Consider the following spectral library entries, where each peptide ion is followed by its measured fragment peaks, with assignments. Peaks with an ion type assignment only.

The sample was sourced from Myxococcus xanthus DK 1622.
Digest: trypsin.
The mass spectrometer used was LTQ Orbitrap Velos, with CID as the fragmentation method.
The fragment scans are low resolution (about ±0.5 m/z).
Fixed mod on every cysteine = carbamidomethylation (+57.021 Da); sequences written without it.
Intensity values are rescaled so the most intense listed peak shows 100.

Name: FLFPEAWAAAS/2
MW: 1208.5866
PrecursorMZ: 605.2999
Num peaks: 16
233.26 24 a2
261.29 45 b2
301.31 16 y4-H2O
319.42 29 y4
408.43 71 b3
505.42 77 y5 or b4
576.44 39 y6
596.31 48 prec-H2O²⁺
634.54 17 b5
705.41 100 y7
802.42 95 y8
891.62 97 b7
949.71 18 y9
962.78 18 b8
1033.77 64 b9
1104.86 15 b10
Probability correct: 99%

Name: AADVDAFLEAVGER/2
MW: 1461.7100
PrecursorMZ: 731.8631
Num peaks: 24
258.21 16 b3
304.24 22 y2
329.29 13 a4
357.29 11 b4
361.13 98 y3
460.36 64 y4
472.34 26 b5
531.26 69 y5
543.35 37 b6
660.36 94 y6
672.45 13 b7-H2O
690.39 66 b7
696.53 19 y13²⁺
773.60 93 y7
803.66 60 b8
920.53 85 y8
932.46 77 b9
933.34 17 b9 M+1
991.52 54 y9
1003.50 66 b10
1102.50 100 b11
1106.71 73 y10
1159.72 18 b12
1288.75 12 b13
Probability correct: 99%

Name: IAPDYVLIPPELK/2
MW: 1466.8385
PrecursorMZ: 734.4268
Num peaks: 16
371.24 18 y3-H2O
486.29 11 y4
560.45 6 b5
583.38 100 y5
584.45 21 y5 M+1
642.65 74 y11²⁺
659.41 26 b6
660.37 4 b6 M+1
696.55 18 y6
697.47 7 y6 M+1
772.50 11 b7
809.66 13 y7
885.55 66 b8
886.62 31 b8 M+1
908.75 7 y8
909.86 5 y8 M+1
Probability correct: 99%